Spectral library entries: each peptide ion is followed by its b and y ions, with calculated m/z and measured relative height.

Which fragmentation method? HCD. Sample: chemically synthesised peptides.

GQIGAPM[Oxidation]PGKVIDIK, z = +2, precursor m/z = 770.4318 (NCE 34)
mz 147.11, ab 29, label y1
mz 186.09, ab 100, label b2
mz 260.20, ab 59, label y2
mz 299.17, ab 10, label b3
mz 356.19, ab 11, label b4
mz 375.22, ab 12, label y3
mz 427.23, ab 12, label b5
mz 435.28, ab 3, label y8++
mz 488.31, ab 8, label y4
mz 557.32, ab 25, label y10++
mz 587.38, ab 8, label y5
mz 592.84, ab 2, label y11++
mz 621.35, ab 3, label y12++
mz 671.32, ab 3, label b7
mz 677.89, ab 4, label y13++
mz 772.49, ab 2, label y7
mz 869.55, ab 70, label y8
mz 1016.58, ab 2, label y9
mz 1113.63, ab 46, label y10
mz 1241.69, ab 10, label y12
mz 1280.67, ab 4, label b13

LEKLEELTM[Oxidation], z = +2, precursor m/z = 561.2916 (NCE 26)
mz 166.05, ab 100, label y1
mz 243.13, ab 18, label b2
mz 267.10, ab 89, label y2
mz 371.23, ab 7, label b3
mz 380.18, ab 17, label y3
mz 478.77, ab 4, label b8++
mz 484.31, ab 12, label b4
mz 509.23, ab 13, label y4
mz 613.36, ab 35, label b5
mz 638.27, ab 5, label y5
mz 742.40, ab 24, label b6
mz 751.35, ab 6, label y6
mz 855.48, ab 47, label b7
mz 879.45, ab 36, label y7
mz 956.53, ab 47, label b8
mz 1008.49, ab 14, label y8

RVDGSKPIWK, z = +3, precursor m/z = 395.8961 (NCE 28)
mz 147.11, ab 38, label y1
mz 256.18, ab 5, label b2
mz 272.17, ab 62, label y4++
mz 322.18, ab 2, label b6++
mz 333.19, ab 67, label y2
mz 336.22, ab 4, label y5++
mz 370.71, ab 15, label b7++
mz 371.20, ab 55, label b3
mz 379.73, ab 2, label y6++
mz 408.24, ab 21, label y7++
mz 427.25, ab 18, label b8++
mz 428.23, ab 25, label b4
mz 446.28, ab 16, label y3
mz 515.26, ab 85, label b5
mz 520.29, ab 10, label b9++
mz 543.33, ab 100, label y4
mz 643.35, ab 48, label b6
mz 671.42, ab 3, label y5
mz 853.49, ab 3, label b8

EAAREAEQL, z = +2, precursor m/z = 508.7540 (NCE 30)
mz 132.10, ab 35, label y1
mz 201.09, ab 19, label b2
mz 260.16, ab 14, label y2
mz 428.23, ab 7, label b4
mz 443.21, ab 8, label b8++
mz 444.23, ab 2, label y8++
mz 557.27, ab 7, label b5
mz 628.30, ab 23, label b6
mz 745.38, ab 4, label y6
mz 757.35, ab 100, label b7
mz 816.42, ab 15, label y7
mz 885.41, ab 41, label b8
mz 887.46, ab 3, label y8

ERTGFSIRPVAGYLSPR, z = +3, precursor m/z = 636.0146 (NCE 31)
mz 175.12, ab 1, label y1
mz 474.26, ab 4, label b8++
mz 635.35, ab 5, label y5
mz 636.35, ab 100, label b12++
mz 658.38, ab 1, label y12++
mz 760.42, ab 2, label y14++
mz 763.41, ab 2, label y7
mz 810.95, ab 3, label y15++
mz 817.94, ab 2, label b15++
mz 959.53, ab 3, label y9

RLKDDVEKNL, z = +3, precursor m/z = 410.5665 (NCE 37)
mz 132.10, ab 21, label y1
mz 246.14, ab 10, label y2
mz 257.16, ab 36, label b4++
mz 270.19, ab 46, label b2
mz 314.67, ab 47, label b5++
mz 364.21, ab 9, label b6++
mz 374.24, ab 11, label y3
mz 398.29, ab 35, label b3
mz 428.73, ab 7, label b7++
mz 492.78, ab 12, label b8++
mz 503.28, ab 8, label y4
mz 513.31, ab 47, label b4
mz 549.80, ab 7, label b9++
mz 602.35, ab 2, label y5
mz 628.34, ab 100, label b5
mz 727.41, ab 16, label b6
mz 856.45, ab 46, label b7
mz 984.55, ab 2, label b8

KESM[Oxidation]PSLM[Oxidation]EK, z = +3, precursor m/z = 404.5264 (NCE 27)
mz 147.11, ab 14, label y1
mz 246.61, ab 8, label b4++
mz 258.14, ab 24, label b2
mz 268.64, ab 1, label y4++
mz 276.16, ab 16, label y2
mz 338.65, ab 15, label b6++
mz 345.18, ab 53, label b3
mz 360.68, ab 39, label y6++
mz 423.19, ab 36, label y3
mz 434.20, ab 4, label y7++
mz 492.21, ab 58, label b4
mz 536.27, ab 100, label y4
mz 623.31, ab 36, label y5
mz 676.30, ab 3, label b6
mz 720.36, ab 50, label y6